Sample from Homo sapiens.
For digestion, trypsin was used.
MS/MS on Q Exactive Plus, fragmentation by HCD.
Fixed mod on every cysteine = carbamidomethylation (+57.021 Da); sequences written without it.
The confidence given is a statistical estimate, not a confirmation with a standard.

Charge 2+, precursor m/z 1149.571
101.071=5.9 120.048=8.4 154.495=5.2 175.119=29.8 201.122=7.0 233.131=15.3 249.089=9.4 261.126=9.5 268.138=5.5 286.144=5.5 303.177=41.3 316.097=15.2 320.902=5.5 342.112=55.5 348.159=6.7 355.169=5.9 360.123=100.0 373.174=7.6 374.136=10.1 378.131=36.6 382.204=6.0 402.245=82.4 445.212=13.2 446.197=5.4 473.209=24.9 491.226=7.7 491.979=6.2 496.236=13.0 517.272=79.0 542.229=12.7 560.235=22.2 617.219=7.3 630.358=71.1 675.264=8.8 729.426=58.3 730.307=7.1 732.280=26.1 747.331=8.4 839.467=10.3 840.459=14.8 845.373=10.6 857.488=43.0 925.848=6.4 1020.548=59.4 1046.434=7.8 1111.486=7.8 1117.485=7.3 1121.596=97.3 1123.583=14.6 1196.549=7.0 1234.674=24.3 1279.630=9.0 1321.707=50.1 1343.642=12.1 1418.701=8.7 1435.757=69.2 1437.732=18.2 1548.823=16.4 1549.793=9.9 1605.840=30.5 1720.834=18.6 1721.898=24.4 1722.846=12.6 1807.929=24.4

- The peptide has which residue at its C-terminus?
  Arginine (R).

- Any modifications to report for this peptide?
  Yes, the peptide is modified: oxidation on M3.

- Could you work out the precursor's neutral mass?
  The calculation (m/z − 1.00728) × 2 returns 2297.127 Da.

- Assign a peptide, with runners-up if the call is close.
  ETM(ox)LSDGLNSLTYQVLDVQR
Confidence: 99%

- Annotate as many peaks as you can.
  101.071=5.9 [immonium Q] 120.048=8.4 [?] 154.495=5.2 [?] 175.119=29.8 [y1] 201.122=7.0 [int LS] 233.131=15.3 [int M(ox)L-CO] 249.089=9.4 [int TM(ox)] 261.126=9.5 [int M(ox)L] 268.138=5.5 [?] 286.144=5.5 [?] 303.177=41.3 [y2] 316.097=15.2 [?] 320.902=5.5 [?] 342.112=55.5 [?] 348.159=6.7 [int M(ox)LS] 355.169=5.9 [?] 360.123=100.0 [b3-H2O] 373.174=7.6 [int LSDG] 374.136=10.1 [?] 378.131=36.6 [b3] 382.204=6.0 [?] 402.245=82.4 [y3] 445.212=13.2 [?] 446.197=5.4 [?] 473.209=24.9 [b4-H2O] 491.226=7.7 [b4] 491.979=6.2 [?] 496.236=13.0 [?] 517.272=79.0 [y4] 542.229=12.7 [?] 560.235=22.2 [b5-H2O] 617.219=7.3 [?] 630.358=71.1 [y5] 675.264=8.8 [b6-H2O] 729.426=58.3 [y6] 730.307=7.1 [?] 732.280=26.1 [b7-H2O] 747.331=8.4 [?] 839.467=10.3 [y7-H2O] 840.459=14.8 [y7-NH3] 845.373=10.6 [b8-H2O] 857.488=43.0 [y7] 925.848=6.4 [?] 1020.548=59.4 [y8] 1046.434=7.8 [b10-H2O] 1111.486=7.8 [?] 1117.485=7.3 [?] 1121.596=97.3 [y9] 1123.583=14.6 [?] 1196.549=7.0 [?] 1234.674=24.3 [y10] 1279.630=9.0 [?] 1321.707=50.1 [y11] 1343.642=12.1 [?] 1418.701=8.7 [y12-NH3] 1435.757=69.2 [y12] 1437.732=18.2 [?] 1548.823=16.4 [y13] 1549.793=9.9 [?] 1605.840=30.5 [y14] 1720.834=18.6 [?] 1721.898=24.4 [?] 1722.846=12.6 [?] 1807.929=24.4 [y16]

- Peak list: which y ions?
  y1, y2, y3, y4, y5, y6, y7, y8, y9, y10, y11, y12, y13, y14 and y16.

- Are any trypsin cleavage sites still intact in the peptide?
  It has none.

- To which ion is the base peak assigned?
  That's b3-H2O at m/z 360.123, in other words the first 3 residues (ETM), charge 1+ after loss of water.